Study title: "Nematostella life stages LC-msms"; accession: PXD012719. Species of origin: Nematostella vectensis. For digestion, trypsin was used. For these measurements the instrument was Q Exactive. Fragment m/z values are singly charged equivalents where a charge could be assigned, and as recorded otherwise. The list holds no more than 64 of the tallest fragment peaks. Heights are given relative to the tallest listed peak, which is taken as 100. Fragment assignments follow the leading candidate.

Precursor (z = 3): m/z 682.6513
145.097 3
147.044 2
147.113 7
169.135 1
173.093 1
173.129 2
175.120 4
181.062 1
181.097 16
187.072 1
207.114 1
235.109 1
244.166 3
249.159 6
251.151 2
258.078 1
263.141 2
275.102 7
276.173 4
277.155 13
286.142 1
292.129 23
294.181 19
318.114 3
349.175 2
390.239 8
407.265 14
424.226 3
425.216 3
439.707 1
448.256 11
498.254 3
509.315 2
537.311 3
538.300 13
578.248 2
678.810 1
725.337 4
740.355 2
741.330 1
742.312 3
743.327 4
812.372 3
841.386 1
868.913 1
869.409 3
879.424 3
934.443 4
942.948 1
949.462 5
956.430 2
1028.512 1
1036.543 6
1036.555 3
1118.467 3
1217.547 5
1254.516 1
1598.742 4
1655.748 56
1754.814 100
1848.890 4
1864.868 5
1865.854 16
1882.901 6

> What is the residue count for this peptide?
Length: 17 residues.

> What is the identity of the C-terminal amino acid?
R, that is, arginine.

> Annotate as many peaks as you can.
175.120 y1, 275.102 b2-NH3, 292.129 b2, 425.216 y3, 538.300 y4, 678.810 y11^2, 740.355 y6, 743.327 y12^2, 868.913 y15-H2O^2, 869.409 y7, 956.430 y8, 1598.742 y13, 1655.748 y14, 1754.814 y15, 1864.868 y16-H2O, 1865.854 y16-NH3, 1882.901 y16

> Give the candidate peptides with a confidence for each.
- YQVGLERDESESDISYR (high, 99%)

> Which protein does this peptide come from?
Dynein heavy chain, cytoplasmic (NEMVEDRAFT_v1g241316, A7RXA1), residues 1010 to 1026.

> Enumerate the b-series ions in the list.
b2.